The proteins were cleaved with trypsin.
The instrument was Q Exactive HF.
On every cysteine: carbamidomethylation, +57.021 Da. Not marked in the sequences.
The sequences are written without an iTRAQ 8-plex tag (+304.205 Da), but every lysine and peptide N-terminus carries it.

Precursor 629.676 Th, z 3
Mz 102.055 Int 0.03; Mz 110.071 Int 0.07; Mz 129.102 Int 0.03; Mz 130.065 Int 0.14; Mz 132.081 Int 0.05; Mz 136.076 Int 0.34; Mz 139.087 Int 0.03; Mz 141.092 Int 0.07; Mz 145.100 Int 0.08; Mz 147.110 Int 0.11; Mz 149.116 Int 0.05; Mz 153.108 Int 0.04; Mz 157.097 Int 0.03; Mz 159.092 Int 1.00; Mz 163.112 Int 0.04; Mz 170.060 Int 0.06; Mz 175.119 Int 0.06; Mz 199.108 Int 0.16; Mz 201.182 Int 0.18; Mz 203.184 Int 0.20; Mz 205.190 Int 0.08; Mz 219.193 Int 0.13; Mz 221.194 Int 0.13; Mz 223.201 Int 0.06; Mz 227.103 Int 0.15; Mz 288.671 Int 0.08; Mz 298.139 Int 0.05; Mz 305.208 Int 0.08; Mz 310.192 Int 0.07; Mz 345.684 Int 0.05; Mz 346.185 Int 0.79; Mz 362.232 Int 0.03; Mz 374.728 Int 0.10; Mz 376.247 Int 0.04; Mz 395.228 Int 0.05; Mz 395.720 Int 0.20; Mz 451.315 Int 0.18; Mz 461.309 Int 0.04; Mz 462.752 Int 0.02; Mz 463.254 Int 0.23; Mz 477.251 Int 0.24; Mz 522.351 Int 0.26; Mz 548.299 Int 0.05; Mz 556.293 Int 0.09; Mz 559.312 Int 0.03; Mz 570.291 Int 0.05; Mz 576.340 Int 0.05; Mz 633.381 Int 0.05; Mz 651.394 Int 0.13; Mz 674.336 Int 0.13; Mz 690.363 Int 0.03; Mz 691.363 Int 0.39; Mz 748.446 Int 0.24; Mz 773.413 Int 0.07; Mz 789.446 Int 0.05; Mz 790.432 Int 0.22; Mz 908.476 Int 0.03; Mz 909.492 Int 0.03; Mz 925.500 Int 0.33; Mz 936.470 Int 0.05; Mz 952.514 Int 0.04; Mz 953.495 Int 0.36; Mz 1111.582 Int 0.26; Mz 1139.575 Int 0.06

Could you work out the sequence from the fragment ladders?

The precursor ion (m/z 629.676, charge 3+) has a neutral mass of 1886.006 Da.

y ions: C-terminus first, starting mass water plus a proton (19.018):
y1 451.315: +432.297 = K(+304.21)
y2 522.351: +71.036 = A
y3 651.394: +129.043 = E
y4 748.446: +97.052 = P
From the end of the y ladder to the whole peptide (MH+): 1138.57 = a gap of unknown composition

b series, reading in from the N-terminus, initial value a proton (1.007):
b1 461.309: +460.302 = R with the terminal +304.21
b2 576.340: +115.031 = D
b3 691.363: +115.023 = D
b4 790.432: +99.069 = V
b5 953.495: +163.063 = Y
b6 1139.575: +186.080 = W

The assignment is RDDVYWPEAK, and calculation gives its mass as 1886.015 Da.

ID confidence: very high
Peak identities: 102.055 imm. E; 136.076 imm. Y; 159.092 imm. W; 199.108 internal PE-CO; 227.103 internal PE; 288.671 b2 2+; 298.139 internal PEA; 346.185 b3 2+; 374.728 y4 2+; 395.720 b4 2+; 451.315 y1; 461.309 b1; 477.251 b5 2+; 522.351 y2; 559.312 b2-NH3; 570.291 b6 2+; 576.340 b2; 633.381 y3-H2O; 651.394 y3; 674.336 b3-NH3; 691.363 b3; 748.446 y4; 773.413 b4-NH3; 790.432 b4; 925.500 a5; 936.470 b5-NH3; 953.495 b5; 1111.582 a6; 1139.575 b6